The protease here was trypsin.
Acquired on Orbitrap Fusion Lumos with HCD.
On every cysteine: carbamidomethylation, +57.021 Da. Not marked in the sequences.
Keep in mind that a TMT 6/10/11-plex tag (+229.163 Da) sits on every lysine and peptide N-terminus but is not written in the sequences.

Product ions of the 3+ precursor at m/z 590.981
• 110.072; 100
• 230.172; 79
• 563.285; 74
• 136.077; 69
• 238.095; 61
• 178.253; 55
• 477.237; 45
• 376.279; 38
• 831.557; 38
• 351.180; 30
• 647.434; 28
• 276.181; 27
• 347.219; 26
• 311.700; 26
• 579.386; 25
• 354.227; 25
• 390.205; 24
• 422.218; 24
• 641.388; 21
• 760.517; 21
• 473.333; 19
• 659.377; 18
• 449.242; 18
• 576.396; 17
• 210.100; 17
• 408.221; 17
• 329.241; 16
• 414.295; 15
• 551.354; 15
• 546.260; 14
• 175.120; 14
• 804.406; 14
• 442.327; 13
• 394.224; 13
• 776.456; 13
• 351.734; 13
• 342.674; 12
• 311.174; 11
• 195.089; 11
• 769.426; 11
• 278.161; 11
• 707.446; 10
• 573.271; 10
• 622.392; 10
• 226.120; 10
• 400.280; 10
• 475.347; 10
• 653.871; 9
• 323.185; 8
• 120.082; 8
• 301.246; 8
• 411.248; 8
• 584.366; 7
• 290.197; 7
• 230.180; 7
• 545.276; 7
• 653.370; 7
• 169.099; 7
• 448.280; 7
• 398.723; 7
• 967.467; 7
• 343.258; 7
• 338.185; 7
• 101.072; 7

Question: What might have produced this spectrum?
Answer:
1. LGPSGYYTEVHYR - highly likely, 90%

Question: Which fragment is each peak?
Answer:
immonium H	110.07
immonium Y	136.08
y1	175.12
tag ion	230.17
y2	338.19
b1	343.26
b2	400.28
b4	584.37
b5	641.39
y6	804.41
y7	967.47

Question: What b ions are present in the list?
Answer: b1, b2, b4 and b5.

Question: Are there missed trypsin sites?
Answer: No, none.